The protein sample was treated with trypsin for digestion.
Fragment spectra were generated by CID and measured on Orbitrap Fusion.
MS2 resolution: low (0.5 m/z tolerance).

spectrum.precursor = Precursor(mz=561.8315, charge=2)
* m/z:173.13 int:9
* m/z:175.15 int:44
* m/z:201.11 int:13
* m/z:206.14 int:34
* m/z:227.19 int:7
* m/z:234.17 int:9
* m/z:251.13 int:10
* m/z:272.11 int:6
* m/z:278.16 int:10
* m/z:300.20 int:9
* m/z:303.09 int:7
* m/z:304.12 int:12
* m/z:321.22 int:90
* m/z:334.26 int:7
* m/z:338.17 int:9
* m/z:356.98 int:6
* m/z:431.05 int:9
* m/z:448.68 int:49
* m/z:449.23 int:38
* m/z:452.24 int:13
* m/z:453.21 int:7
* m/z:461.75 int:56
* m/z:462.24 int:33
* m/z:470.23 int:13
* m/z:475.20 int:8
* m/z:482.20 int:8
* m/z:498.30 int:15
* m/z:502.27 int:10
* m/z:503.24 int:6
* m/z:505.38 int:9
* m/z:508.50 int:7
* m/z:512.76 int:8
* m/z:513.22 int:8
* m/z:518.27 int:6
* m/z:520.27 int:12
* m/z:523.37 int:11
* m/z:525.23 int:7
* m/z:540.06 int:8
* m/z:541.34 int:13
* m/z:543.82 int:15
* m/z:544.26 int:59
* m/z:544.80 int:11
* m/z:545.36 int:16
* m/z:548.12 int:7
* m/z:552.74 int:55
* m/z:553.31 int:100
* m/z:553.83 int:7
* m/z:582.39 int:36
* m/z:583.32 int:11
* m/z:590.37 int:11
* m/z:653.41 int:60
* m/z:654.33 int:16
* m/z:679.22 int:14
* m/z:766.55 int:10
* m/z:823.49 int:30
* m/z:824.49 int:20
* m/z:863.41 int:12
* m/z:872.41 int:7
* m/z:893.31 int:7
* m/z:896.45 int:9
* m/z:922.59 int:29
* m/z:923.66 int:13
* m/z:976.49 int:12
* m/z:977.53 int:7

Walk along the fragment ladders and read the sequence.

The precursor appears at m/z 561.8315 with charge 2+; its neutral mass is 1121.648 Da.

The y ladder begins at 19.018 (water plus a proton) and is read from the C-terminus:
y 525.23: +506.21 = an unread stretch
y 582.39: +57.16 = G
y 653.41: +71.02 = A
y 766.55: +113.14 = L/I
y 823.49: +56.94 = G
y 922.59: +99.10 = V
Spacing between the final y ion and MH+: 200.07 = a gap, perhaps A + E, or L/I + S, or T + V

Start at 1.007 (a proton) and follow the b series from the N-terminus:
b2 201.11: +200.10 = a gap, perhaps A + E, or L/I + S, or T + V
b3 300.20: +99.09 = V
b5 470.23: +170.03 = a gap, perhaps A + V, or G + L/I
b6 541.34: +71.11 = A
b 863.41: +322.07 = an unread stretch
b 976.49: +113.08 = L/I
MH+ less water exceeds the last b ion by 128.16, corresponding to K/Q

From b 863.41, y 525.23 and the neutral mass: 264.98 = a gap, perhaps H + K/Q

What the steps support is {200.10}VGLAG{264.98}L(K/Q); they leave the rest open. Each L may be isoleucine.

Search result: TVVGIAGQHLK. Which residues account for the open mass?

The gap of 200.10 is TV, calculated 200.116.
The gap of 264.98 is QH, calculated 265.117.
Peptide mass: 1121.656 Da (calculated).

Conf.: 0.99
Fragment assignments: y4 (525.23), y5 (582.39), y6 (653.41), y7 (766.55), y8 (823.49), y9 (922.59), y9^2 (461.75), b2 (201.11), b3 (300.20), b5 (470.23), b6 (541.34), b9 (863.41), b10 (976.49), b5-H2O (452.24), b6-H2O (523.37), a2 (173.13), a3 (272.11), p-H2O^2 (553.31), y5+i (583.32), y6+i (654.33), y8+i (824.49), y9+i (923.66), b10+i (977.53)